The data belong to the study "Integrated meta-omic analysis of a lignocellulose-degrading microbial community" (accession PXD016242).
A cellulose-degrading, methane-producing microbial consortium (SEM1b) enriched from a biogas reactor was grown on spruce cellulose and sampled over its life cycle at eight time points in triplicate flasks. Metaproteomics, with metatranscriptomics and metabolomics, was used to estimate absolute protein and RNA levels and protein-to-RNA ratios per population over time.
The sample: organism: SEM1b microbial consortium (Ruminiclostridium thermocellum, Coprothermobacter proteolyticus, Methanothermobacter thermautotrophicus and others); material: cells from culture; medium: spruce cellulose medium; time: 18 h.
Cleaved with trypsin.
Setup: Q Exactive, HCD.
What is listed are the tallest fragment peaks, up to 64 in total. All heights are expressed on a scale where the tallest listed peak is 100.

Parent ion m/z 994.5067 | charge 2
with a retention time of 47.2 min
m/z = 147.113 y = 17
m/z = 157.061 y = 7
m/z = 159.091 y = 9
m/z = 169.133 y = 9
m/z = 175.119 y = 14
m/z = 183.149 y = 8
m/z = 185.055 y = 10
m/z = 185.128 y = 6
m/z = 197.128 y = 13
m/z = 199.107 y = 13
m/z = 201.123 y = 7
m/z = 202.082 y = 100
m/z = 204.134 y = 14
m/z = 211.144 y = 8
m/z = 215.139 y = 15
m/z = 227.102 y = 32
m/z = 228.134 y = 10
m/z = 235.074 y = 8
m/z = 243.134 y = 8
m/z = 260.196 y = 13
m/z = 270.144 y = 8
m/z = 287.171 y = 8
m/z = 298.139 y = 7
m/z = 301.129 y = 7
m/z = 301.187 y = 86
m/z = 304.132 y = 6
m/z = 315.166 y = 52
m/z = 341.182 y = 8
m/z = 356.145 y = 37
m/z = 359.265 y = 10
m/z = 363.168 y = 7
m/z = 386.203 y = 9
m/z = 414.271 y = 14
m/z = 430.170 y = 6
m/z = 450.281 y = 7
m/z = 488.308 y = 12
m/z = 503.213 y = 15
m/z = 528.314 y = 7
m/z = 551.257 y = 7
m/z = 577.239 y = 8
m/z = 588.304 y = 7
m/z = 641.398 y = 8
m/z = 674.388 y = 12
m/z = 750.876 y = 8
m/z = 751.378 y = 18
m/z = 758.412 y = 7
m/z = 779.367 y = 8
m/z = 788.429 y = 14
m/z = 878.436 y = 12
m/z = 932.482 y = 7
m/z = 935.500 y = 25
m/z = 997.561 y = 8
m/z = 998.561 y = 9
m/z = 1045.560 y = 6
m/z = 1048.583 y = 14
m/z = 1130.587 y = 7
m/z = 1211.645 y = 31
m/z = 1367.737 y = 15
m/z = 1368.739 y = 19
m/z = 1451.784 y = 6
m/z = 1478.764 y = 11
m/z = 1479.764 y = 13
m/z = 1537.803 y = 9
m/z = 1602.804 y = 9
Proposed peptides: {"ELPEEFLNDM[+15.9949]ILNLPGK": 0.95}
Mods: oxidation on M10; Monoisotopic mass: 1986.9972 Da; Bonds covered: 8 of 16; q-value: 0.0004; Protein: Citrate synthase (Cthe_3027, A3DJU4); Protein's organism: Acetivibrio thermocellus; Residues the ladder does not order: E1-L2, P3-L7, N8-I11
What each peak is:
| m/z | ion |
|---|---|
| 147.113 | y1 |
| 204.134 | y2 |
| 215.139 | a2 |
| 243.134 | b2 |
| 301.187 | y3 |
| 356.145 | int(PEE) |
| 414.271 | y4 |
| 503.213 | int(PEEF) |
| 528.314 | y5 |
| 641.398 | y6 |
| 1130.587 | y10 |
Likely interfering peptide: SNLASM[+15.9949]GVYIFNWEVLK, charge 2, m/z 994.00; its peaks: b2 202.082, y2 260.196, b3 315.166, y3 359.265, b4 386.203, y4 488.308, y5 674.388, y6 788.429, y7 935.500, y8 1048.583, y9 1211.645, y11 1367.737